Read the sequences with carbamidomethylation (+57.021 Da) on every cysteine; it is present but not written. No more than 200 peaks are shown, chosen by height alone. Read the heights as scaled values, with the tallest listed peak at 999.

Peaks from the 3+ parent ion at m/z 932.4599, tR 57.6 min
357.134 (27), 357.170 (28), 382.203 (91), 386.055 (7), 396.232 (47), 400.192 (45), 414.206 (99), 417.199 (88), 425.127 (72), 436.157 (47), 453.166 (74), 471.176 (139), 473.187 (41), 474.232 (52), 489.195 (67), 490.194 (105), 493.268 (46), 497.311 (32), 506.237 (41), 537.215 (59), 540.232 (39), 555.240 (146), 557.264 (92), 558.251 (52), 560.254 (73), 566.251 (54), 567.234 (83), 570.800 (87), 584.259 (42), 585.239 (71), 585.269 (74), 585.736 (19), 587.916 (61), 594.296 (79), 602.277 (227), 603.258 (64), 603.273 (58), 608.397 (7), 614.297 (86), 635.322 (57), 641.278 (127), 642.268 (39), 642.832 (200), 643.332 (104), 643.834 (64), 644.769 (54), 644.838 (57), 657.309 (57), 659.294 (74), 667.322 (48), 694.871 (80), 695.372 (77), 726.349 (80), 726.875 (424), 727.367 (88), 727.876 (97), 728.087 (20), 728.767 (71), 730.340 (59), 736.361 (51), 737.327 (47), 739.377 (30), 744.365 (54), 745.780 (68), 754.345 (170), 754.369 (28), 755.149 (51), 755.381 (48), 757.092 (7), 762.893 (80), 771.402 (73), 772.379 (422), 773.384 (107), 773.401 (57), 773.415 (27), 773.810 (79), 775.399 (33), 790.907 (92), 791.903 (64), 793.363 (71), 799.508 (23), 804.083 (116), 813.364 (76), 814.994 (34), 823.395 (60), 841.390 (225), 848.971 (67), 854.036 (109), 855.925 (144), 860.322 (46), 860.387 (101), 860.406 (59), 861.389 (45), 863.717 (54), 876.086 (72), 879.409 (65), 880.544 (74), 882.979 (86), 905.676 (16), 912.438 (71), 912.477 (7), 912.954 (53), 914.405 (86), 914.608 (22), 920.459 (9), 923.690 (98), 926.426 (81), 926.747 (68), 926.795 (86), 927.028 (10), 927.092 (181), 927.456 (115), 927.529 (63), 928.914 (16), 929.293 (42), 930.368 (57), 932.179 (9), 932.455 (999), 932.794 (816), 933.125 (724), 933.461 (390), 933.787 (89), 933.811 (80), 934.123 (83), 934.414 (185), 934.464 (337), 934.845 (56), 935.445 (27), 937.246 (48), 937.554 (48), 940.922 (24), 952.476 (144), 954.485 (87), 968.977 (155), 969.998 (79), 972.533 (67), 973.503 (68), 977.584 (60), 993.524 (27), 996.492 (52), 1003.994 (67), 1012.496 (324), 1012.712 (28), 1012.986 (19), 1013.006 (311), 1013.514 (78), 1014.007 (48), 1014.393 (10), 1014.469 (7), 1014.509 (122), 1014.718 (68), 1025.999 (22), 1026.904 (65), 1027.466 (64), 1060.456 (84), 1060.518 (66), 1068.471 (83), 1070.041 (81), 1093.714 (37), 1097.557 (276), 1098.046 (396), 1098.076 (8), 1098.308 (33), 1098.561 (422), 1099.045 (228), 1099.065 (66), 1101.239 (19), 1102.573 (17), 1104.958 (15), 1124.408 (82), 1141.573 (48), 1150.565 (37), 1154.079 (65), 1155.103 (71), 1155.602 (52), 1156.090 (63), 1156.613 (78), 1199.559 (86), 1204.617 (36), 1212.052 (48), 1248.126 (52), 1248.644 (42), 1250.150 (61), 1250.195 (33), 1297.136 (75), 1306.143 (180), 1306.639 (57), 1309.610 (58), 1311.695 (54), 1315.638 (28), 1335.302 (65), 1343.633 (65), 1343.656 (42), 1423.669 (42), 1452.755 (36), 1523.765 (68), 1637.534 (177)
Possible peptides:
1. GQDSTLGLSLNEGAPAECDSVVVHVLK (probable, 90%)
Theoretical neutral mass: 2794.3807 Da
Mass error: -8.2 ppm
Matched intensity: 42%
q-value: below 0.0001
Neutral mass: 2794.358 Da
Peak identities:
417.199 int. DSTL
471.176 b5-H2O
489.195 b5
584.259 b6-H2O
585.239 b6-NH3
602.277 b6
641.278 b7-H2O
642.268 b7-NH3
642.832 y11++
643.332 y11++ isotope
643.834 y11++ 2nd isotope
659.294 b7
726.875 y13++
754.369 b8-H2O
772.379 b8
773.384 b8 isotope
790.907 y15++
841.390 b9-H2O
880.544 y8
912.438 y17++
926.795 parent-NH3+++
932.455 parent+++
932.794 parent+++ isotope
933.125 parent+++ 2nd isotope
933.461 parent+++ 3rd isotope
954.485 b10-H2O
968.977 y18++
977.584 y9-H2O
1003.994 y19-NH3++
1012.496 y19++
1013.006 y19++ isotope
1013.514 y19++ 2nd isotope
1014.007 y19++ 3rd isotope
1060.518 y20-NH3++
1097.557 y21++
1154.079 y22++
1204.617 y23++
1248.126 y24++
1297.136 y25-NH3++
1315.638 a14
1343.633 b14
1423.669 b15-NH3
1452.755 y13
1523.765 y14

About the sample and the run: Conditions of this sample: organism: Macaca fascicularis; material: sperm. The peptides come from proteins digested with trypsin. These spectra were measured on timsTOF Pro.